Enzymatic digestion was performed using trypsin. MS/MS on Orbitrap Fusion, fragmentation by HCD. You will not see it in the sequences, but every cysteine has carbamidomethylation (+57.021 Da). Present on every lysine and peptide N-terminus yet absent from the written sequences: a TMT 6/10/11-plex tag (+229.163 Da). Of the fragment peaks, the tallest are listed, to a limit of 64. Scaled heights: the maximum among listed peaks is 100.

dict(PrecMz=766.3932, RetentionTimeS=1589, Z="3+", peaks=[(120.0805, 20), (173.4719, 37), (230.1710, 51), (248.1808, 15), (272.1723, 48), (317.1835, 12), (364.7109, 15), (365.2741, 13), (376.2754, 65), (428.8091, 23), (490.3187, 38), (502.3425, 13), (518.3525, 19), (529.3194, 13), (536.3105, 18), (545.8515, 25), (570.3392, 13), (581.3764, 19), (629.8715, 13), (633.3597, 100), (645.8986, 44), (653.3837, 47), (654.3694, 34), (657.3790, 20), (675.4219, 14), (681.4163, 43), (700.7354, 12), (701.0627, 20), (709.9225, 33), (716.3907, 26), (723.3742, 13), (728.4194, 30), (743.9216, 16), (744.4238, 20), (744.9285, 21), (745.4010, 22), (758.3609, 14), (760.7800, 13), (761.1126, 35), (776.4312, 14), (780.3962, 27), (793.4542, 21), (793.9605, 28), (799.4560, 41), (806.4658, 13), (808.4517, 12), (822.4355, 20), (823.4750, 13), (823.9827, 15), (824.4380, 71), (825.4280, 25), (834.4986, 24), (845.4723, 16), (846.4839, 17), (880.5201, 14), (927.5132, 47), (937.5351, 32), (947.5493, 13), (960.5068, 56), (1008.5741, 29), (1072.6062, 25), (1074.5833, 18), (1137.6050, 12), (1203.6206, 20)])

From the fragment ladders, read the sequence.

The precursor ion (m/z 766.3932, charge 3+) has a neutral mass of 2296.158 Da.

Reading from the C-terminal end, the y series starts at water plus a proton (19.018):
y1 376.2754: +357.2576 = K(+229.16)
y2 536.3105: +160.0351 = C(+57.02)
y3 633.3597: +97.0492 = P
y4 780.3962: +147.0365 = M(+15.99)
Interval from the last y ion to the full peptide (MH+): 1516.77 = unidentified residues

b ladder as read from the N-terminus, with a proton (1.007) as the base:
b? 529.3194: +528.3121 = a mass that would fit L/I + W, after taking off the terminal +229.16
b? 657.3790: +128.0596 = Q
b? 728.4194: +71.0404 = A
b? 799.4560: +71.0366 = A
b? 927.5132: +128.0572 = Q
b? 1074.5833: +147.0701 = F
b? 1203.6206: +129.0373 = E

Joining the ladders at b 1203.6206 and y 780.3962: 314.16 = a mass that would fit Q + W

These singly charged ions give only part of the sequence: [gap 528.3121]QAAQFE[gap 314.16]M(ox)PCK.

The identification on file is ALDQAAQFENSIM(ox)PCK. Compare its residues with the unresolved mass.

528.3121 Da is (tmt)-ALD, whose residues add up to 528.311.
314.16 Da is NSI, whose residues add up to 314.159.
Its calculated mass is 2296.160 Da, and the precursor gives 2296.158.

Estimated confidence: firm, 99%
Labelled peaks: 120.0805 is immonium F | 230.1710 is whole tag | 317.1835 is y3++ | 376.2754 is y1 | 529.3194 is b3 | 536.3105 is y2 | 633.3597 is y3 | 657.3790 is b4 | 728.4194 is b5 | 780.3962 is y4 | 799.4560 is b6 | 927.5132 is b7 | 1074.5833 is b8 | 1203.6206 is b9